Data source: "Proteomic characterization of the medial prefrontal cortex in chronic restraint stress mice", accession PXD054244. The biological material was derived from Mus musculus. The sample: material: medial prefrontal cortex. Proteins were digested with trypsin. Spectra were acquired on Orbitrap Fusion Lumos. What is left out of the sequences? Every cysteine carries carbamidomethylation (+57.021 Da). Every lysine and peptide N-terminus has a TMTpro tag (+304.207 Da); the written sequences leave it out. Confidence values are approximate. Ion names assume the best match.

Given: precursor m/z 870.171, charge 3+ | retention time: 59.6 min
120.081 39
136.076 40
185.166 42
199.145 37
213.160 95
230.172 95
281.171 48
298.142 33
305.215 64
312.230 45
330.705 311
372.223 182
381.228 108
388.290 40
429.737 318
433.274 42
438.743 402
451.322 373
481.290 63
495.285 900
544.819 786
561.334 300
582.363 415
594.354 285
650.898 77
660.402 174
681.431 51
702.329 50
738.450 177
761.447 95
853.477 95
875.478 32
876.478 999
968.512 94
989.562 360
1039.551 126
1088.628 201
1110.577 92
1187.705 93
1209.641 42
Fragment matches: 451.322 is y1 +K, 582.363 is y2 +M, 681.431 is y3 +V, 738.450 is y4 +G, 853.477 is y5 +D, 968.512 is y6 +D, 1039.551 is y7 +A, 1110.577 is y8 +A, 1209.641 is y9 +V, 433.274 is b2 +GA, 561.334 is b3 +Q, 660.402 is b4 +V, 761.447 is b5 +T, 876.478 is b6 +D, 989.562 is b7 +I, 1088.628 is b8 +V, 1187.705 is b9 +V, 185.166 is int(IV-CO), 199.145 is int(VV), 213.160 is int(IV), 312.230 is int(IVV), 305.215 is whole tag
ID: GAQVTDIVVLVVAADDGVMK (near certain)
Modified residues: only the fixed ones
Share of listed intensity explained: 51%
Cleavages seen: 17 of 19
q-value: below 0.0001
Measured neutral mass: 2607.491 Da